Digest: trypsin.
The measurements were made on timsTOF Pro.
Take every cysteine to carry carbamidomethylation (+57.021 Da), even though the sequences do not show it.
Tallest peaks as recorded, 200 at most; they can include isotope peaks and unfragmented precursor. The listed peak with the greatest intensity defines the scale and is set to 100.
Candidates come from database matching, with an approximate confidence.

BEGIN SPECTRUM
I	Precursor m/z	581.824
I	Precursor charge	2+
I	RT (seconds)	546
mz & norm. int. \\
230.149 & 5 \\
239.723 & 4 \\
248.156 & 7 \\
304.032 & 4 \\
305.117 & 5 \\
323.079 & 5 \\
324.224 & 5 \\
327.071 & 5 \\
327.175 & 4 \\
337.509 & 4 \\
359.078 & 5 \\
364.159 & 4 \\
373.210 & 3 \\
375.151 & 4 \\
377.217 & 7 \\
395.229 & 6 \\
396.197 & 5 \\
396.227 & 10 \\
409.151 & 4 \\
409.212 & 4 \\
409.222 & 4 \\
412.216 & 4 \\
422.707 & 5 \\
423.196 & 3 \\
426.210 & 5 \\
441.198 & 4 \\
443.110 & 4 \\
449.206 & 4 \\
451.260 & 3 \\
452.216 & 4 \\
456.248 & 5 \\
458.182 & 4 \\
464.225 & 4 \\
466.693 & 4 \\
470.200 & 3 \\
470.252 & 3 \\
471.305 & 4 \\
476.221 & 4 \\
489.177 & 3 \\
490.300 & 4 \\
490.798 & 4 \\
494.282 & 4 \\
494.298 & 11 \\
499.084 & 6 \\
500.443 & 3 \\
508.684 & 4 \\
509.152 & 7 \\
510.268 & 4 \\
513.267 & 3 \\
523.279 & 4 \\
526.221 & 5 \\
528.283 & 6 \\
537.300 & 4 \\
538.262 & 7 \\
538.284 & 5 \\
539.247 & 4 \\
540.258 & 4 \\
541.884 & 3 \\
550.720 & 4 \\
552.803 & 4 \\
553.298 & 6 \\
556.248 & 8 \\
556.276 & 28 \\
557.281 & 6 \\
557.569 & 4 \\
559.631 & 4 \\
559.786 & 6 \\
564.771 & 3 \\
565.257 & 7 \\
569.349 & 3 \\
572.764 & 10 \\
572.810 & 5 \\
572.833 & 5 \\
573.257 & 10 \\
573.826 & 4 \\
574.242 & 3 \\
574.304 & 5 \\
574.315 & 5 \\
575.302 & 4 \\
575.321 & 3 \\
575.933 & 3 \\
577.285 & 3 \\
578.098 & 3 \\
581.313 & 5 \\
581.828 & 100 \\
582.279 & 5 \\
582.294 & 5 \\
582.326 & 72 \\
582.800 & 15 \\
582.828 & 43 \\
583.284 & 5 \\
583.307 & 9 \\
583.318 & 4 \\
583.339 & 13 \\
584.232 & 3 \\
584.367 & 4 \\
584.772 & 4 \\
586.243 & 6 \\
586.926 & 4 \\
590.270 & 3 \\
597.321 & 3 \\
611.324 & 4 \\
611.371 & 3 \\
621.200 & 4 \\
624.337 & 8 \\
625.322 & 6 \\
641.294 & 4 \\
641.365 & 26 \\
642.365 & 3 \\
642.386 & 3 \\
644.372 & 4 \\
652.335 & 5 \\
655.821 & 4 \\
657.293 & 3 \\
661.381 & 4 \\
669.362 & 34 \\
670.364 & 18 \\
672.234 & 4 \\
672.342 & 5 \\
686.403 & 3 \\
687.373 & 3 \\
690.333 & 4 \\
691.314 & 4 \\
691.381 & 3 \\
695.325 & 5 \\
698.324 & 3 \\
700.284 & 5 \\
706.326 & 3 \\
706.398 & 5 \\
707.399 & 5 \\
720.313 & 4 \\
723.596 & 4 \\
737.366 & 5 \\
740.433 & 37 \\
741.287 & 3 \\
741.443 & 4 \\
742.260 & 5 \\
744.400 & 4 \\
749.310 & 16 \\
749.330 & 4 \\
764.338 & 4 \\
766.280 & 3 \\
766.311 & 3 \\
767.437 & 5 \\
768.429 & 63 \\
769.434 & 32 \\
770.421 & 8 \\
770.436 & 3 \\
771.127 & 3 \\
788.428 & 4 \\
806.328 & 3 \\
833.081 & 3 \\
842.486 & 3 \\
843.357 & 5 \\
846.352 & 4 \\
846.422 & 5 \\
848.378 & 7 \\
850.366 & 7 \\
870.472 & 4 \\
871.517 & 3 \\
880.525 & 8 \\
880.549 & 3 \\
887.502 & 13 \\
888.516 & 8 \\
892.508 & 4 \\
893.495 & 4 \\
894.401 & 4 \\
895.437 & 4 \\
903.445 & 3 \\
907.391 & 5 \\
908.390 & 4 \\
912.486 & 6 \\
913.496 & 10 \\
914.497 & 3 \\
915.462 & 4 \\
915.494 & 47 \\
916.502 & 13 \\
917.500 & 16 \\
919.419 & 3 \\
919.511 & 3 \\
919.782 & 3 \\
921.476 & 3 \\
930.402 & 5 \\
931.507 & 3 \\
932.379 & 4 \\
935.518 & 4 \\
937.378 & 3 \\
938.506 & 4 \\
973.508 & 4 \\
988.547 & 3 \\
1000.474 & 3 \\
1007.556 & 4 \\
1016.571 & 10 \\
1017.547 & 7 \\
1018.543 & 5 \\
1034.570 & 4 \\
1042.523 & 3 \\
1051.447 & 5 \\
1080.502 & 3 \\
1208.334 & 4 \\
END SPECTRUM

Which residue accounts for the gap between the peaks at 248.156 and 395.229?
The peaks are 147.073 apart, matching phenylalanine (F) with residue mass 147.068.

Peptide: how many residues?
Number of residues: 10.

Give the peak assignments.
248.156	y2
395.229	y3
494.298	y4
556.276	b5
669.362	b6
768.429	b7
915.494	b8
1016.571	b9
230.149	y2-H2O
377.217	y3-H2O
988.547	y9-H2O
452.216	b4-NH3
538.262	b5-H2O
539.247	b5-NH3
652.335	b6-NH3
528.283	a5
641.365	a6
740.433	a7
887.502	a8
572.833	p-H2O²⁺
581.828	p²⁺
557.281	b5 isotope
582.326	p²⁺ isotope
582.828	p²⁺ 2nd isotope
642.365	a6 isotope
670.364	b6 isotope
769.434	b7 isotope
770.436	b7 2nd isotope
916.502	b8 isotope

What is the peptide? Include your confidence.
RPTNSIVFTK (prob. 98%)

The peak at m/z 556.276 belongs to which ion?
The m/z 556.276 peak is b5, meaning the first 5 residues (RPTNS), charge 1+.